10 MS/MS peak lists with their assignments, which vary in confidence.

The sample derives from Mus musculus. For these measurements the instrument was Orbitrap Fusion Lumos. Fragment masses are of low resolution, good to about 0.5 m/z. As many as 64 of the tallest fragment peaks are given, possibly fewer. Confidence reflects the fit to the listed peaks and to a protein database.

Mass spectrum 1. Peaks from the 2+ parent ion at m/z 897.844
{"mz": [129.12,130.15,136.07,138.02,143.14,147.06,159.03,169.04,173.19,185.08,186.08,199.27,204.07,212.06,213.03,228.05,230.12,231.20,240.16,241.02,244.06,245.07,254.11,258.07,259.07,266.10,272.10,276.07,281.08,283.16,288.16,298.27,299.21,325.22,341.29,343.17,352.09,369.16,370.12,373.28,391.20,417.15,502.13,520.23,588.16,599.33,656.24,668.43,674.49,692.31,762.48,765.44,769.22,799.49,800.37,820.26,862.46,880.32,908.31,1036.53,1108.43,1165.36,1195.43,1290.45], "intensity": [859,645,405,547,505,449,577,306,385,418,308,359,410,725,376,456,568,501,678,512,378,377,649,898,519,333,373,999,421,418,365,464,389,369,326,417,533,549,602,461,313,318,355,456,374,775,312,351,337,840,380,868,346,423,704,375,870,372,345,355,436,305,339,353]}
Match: none found

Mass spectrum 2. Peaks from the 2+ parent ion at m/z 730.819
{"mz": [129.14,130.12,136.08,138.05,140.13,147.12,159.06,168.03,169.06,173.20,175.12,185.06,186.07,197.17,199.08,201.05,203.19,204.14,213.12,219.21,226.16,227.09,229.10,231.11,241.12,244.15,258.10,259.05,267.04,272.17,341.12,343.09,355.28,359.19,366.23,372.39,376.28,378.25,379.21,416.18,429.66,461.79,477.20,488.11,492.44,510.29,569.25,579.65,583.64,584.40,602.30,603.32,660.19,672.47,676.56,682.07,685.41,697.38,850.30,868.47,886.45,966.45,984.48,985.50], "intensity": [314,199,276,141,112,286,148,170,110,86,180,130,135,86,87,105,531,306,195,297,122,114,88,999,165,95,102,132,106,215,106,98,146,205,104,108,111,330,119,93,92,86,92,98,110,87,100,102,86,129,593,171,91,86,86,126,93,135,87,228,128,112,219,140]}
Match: TEFVGGST[Phospho]PEQTK
P(correct): 90%
Other contenders: TEFVGGS[Phospho]TPEQTK, 5%
Cleavages seen: 6 of 12
Peak labels for the first candidate: 231.11 [b2]; 602.30 [y5]; 203.19 [a2]; 378.25 [b3]; 129.14 [y1-H2O]; 147.12 [y1]; 984.48 [y9]; 359.19 [y3-NH3]; 213.12 [b2-H2O]; 603.32 [y5 iso1]; 886.45 [y9-H3PO4]; 682.07 [prec-H3PO4^2]; 379.21 [b3 iso1]; 966.45 [y9-H2O]; 376.28 [y3]; 685.41 [y6-H3PO4]; 477.20 [b4]

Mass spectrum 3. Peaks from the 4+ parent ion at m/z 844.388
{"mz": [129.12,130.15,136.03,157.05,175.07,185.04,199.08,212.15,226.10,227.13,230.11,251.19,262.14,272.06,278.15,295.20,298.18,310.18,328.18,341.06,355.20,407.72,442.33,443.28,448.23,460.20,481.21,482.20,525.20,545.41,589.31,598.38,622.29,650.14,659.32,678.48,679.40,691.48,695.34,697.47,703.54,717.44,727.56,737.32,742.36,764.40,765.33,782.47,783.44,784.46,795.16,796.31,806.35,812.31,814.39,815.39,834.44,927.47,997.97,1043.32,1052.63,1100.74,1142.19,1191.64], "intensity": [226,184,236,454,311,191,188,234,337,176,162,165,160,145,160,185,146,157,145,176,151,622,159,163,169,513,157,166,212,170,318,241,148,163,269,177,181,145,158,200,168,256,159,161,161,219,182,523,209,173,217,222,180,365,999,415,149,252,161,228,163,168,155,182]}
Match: no confident match

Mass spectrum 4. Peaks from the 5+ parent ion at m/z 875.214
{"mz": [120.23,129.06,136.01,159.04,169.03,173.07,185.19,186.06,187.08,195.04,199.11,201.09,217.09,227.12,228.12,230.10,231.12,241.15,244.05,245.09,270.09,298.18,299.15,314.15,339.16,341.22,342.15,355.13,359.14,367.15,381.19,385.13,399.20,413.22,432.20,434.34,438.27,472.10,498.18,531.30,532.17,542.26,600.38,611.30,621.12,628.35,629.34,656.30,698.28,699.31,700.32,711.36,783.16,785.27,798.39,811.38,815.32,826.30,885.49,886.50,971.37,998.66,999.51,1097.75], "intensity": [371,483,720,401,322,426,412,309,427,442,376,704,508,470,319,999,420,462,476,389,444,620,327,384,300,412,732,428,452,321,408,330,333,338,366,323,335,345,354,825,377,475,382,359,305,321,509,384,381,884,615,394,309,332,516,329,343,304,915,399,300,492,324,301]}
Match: unassigned

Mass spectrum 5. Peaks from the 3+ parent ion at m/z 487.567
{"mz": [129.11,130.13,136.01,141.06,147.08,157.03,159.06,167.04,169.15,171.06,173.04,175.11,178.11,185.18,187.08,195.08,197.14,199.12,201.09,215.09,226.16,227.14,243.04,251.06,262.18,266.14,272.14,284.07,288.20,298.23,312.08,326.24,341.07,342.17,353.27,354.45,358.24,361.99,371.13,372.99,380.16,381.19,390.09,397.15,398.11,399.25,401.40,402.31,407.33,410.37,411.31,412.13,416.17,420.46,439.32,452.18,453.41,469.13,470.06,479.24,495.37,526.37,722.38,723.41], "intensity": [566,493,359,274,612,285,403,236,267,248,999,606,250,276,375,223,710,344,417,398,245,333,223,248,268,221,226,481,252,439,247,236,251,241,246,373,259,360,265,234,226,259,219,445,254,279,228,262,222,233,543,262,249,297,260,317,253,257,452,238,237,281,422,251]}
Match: EIMS[Phospho]PTPVELHK
P(correct): 70%
Other contenders: EIMSPT[Phospho]PVELHK, 30%
Peak labels for the first candidate: 147.08 [y1]; 129.11 [y1-H2O]; 284.07 [y2]; 397.15 [y3]; 722.38 [y6]; 215.09 [a2]; 361.99 [y6^2]; 526.37 [y4]; 723.41 [y6 iso1]; 380.16 [y3-NH3]; 243.04 [b2]; 266.14 [y2-H2O]

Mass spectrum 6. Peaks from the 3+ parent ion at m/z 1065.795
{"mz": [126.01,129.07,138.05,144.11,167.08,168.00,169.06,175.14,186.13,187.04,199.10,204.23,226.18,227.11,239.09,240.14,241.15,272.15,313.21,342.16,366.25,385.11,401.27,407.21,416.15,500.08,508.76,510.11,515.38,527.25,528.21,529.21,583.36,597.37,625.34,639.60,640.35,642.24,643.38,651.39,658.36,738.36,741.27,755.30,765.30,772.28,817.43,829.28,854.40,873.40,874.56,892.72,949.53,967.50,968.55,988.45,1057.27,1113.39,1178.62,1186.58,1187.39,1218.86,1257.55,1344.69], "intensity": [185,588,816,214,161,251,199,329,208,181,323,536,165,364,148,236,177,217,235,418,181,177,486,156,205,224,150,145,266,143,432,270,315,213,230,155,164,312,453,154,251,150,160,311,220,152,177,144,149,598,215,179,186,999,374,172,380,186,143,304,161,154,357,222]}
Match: VPEDGENLIESEKPNTSAES[Phospho]DTEQNPER as its M+1 isotope
P(correct): 95%
Other contenders: none
Cleavages seen: 9 of 27
Peak labels: 967.50 [b9]; 873.40 [y7]; 401.27 [y3]; 643.38 [y5]; 968.55 [b9 iso1]; 1257.55 [y11-H3PO4]; 175.14 [y1]; 1186.58 [y10-H3PO4]; 515.38 [y4]; 625.34 [y5-H2O]; 1344.69 [y12-H3PO4]; 874.56 [y7 iso1]; 949.53 [b9-H2O]; 817.43 [b15-H2O^2]; 988.45 [y8]; 1187.39 [y10-H3PO4 iso1]; 741.27 [b7]; 772.28 [y6 or y13^2]; 854.40 [b8]; 1178.62 [y21-H3PO4^2]

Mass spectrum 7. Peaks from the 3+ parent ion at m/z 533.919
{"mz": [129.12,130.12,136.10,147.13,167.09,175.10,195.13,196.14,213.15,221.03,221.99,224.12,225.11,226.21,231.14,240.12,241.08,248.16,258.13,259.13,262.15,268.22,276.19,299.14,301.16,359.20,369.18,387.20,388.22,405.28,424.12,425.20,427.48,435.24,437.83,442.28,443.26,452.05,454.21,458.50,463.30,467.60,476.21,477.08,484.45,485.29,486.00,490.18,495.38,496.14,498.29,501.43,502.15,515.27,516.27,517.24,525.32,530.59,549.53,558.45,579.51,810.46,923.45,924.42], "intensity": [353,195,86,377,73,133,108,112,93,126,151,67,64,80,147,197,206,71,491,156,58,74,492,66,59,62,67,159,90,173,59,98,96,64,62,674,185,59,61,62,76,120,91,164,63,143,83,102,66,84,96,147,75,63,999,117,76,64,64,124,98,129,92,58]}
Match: GS[Phospho]PYHTGQLHPAVR
P(correct): 95%
Other contenders: none
Cleavages seen: 4 of 13
Peak labels: 442.28 [y4]; 443.26 [y4 iso1]; 387.20 [b4-H3PO4 or b10^3]; 501.43 [prec-H3PO4^3]; 485.29 [b4]; 175.10 [y1]; 558.45 [y10^2]; 490.18 [y9^2]; 425.20 [y4-NH3]; 579.51 [b11-H3PO4^2 or y5]; 923.45 [b9-H3PO4]; 476.21 [b13^3]; 136.10 [immonium Y]; 224.12 [b3-H3PO4]; 924.42 [b9-H3PO4 iso1]

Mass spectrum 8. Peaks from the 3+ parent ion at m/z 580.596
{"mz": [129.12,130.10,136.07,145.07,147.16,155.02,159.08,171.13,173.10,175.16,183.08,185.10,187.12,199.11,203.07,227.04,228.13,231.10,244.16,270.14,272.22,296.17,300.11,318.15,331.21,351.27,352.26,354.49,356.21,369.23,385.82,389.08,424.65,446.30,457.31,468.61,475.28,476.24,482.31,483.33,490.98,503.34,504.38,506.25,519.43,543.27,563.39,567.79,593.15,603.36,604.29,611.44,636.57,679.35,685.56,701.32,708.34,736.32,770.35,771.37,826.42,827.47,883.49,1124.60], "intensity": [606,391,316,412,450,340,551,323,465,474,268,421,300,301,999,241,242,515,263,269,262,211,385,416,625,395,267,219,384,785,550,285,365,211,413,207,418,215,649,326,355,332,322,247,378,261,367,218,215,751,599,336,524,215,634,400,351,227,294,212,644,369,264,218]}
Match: TESVTSGPLS[Phospho]PEGSPSK
P(correct): 95%
Other contenders: none
Cleavages seen: 7 of 16
Peak labels: 203.07 [a2]; 331.21 [y3]; 129.12 [y1-H2O]; 604.29 [y6]; 231.10 [b2]; 147.16 [y1]; 475.28 [y5]; 318.15 [b3]; 701.32 [y7]; 300.11 [b3-H2O]; 490.98 [y10-H3PO4^2 or y9^2]; 770.35 [y8-H3PO4]; 883.49 [y9-H3PO4]; 1124.60 [y12-H3PO4]

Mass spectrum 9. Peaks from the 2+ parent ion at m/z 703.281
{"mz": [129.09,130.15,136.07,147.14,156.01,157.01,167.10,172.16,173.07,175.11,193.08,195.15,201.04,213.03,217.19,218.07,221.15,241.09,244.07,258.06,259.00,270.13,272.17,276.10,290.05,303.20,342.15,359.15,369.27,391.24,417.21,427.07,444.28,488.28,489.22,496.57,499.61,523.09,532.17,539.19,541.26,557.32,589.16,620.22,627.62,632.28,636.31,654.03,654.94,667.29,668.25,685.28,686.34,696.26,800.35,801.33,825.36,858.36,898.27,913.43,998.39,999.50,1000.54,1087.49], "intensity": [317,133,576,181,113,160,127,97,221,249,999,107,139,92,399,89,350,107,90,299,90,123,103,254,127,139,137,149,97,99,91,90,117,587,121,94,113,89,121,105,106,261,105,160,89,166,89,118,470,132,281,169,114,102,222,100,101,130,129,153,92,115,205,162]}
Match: GYSSLDQS[Phospho]PDEK
P(correct): 90%
Other contenders: none
Cleavages seen: 6 of 11
Peak labels: 193.08 [a2]; 488.28 [y4]; 136.07 [immonium Y]; 221.15 [b2]; 129.09 [y1-H2O]; 557.32 [y5-H3PO4]; 276.10 [y2]; 800.35 [y7-H3PO4]; 1000.54 [y9-H3PO4]; 147.14 [y1]; 685.28 [y6-H3PO4]; 1087.49 [y10-H3PO4]; 913.43 [y8-H3PO4]; 898.27 [y7]; 290.05 [b3-H2O]; 489.22 [y4 iso1]; 801.33 [y7-H3PO4 iso1]; 391.24 [y3]; 998.39 [b9-NH3]

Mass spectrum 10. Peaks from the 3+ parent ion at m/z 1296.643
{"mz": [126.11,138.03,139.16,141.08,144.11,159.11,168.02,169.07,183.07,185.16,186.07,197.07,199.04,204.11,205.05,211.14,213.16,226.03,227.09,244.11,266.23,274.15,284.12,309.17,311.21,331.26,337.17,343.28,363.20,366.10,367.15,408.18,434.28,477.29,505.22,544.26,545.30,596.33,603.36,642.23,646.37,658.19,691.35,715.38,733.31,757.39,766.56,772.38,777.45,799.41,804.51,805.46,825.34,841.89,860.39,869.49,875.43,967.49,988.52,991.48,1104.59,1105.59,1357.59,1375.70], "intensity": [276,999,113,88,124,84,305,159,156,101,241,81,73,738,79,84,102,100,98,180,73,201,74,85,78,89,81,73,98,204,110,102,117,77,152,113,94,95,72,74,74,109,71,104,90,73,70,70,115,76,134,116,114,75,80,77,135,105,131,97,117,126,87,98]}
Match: unidentified